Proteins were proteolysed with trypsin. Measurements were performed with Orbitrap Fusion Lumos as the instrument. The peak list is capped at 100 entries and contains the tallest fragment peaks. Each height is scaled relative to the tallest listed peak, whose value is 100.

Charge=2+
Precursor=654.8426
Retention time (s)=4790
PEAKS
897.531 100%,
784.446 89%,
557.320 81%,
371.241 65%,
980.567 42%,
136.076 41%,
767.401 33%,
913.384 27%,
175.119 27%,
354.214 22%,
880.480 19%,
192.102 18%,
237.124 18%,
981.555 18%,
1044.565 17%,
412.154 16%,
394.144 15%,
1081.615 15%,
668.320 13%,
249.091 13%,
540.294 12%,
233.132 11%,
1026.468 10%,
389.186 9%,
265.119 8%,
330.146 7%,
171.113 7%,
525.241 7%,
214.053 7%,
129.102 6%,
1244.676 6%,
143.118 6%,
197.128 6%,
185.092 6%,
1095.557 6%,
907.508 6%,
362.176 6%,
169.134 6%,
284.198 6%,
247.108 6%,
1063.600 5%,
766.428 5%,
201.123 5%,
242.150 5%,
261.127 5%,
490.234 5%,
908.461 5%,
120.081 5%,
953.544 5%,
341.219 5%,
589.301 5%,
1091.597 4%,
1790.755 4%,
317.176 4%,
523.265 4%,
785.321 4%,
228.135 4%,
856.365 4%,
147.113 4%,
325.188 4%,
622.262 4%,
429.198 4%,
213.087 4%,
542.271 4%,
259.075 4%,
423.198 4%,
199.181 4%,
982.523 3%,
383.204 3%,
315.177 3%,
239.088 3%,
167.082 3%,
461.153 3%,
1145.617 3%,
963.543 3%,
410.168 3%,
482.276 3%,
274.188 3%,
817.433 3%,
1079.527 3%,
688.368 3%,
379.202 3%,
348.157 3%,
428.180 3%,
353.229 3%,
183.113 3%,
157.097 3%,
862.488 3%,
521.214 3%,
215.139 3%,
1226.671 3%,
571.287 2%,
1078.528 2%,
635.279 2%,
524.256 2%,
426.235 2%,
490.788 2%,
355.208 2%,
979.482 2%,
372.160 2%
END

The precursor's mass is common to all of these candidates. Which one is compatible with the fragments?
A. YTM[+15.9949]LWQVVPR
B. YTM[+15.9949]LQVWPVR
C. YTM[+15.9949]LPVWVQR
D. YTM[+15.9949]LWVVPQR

Option B, YTM[+15.9949]LQVWPVR. How many b and y ions match? 9 for A, 11 for B, 8 for C and 8 for D.

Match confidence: confident, 99%
Peak assignments:
y7+	897.53
y6+	784.45
y4+	557.32
y3+	371.24
y8-CH4SO+	980.57
immonium Y	136.08
y1+	175.12
y3-NH3+	354.21
a2+	237.12
y8+	1044.57
b3+	412.15
b3-H2O+	394.14
y9-CH4SO+	1081.62
internal TM[+15.9949]	249.09
y4-NH3+	540.29
internal M[+15.9949]L-CO	233.13
internal M[+15.9949]LQ	389.19
b2+	265.12
b4+	525.24
internal PV	197.13
internal TM[+15.9949]L	362.18
internal PV-CO	169.13
b2-H2O+	247.11
internal LQ	242.15
internal M[+15.9949]L	261.13
internal TM[+15.9949]LQ	490.23
internal LQV	341.22
b5-CH4SO+	589.30
internal QV	228.14
y9+	1145.62
internal VWPV	482.28
y2+	274.19
b6-CH4SO+	688.37
b3-CH4SO+	348.16
y3-H2O+	353.23
Probably co-isolated: GLLLGAYTGC[+57.0215]ER (2+), giving b2+ 171.11, b3+ 284.20, y4+ 521.21, y5+ 622.26, y6+ 785.32, y7+ 856.37, y8+ 913.38, y9+ 1026.47